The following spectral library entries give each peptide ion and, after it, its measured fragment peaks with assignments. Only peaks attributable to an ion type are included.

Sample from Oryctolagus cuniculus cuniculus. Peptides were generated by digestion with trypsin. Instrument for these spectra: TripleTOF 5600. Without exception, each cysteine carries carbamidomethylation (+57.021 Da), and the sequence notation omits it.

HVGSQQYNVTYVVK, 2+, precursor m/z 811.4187
110.0717 51 imm(H)
136.0752 40 imm(Y)
147.1146 31 y1+
209.1391 100 a2+
237.1320 65 b2+
246.1834 20 y2+
276.1436 36 b3-H2O+
294.1532 20 b3+
457.7143 20 b8++
509.2411 21 b5+
609.3475 26 y5+
620.2794 20 b6-NH3+
637.3005 82 b6+
800.3824 17 b7+
914.4106 51 b8+
1013.4725 46 b9+
1096.5554 36 y9-NH3+
1114.5065 30 b10+
1259.5619 26 b11-H2O+
1277.5691 10 b11+
1385.6838 20 y12+
1484.7836 15 y13+
How sure: 99%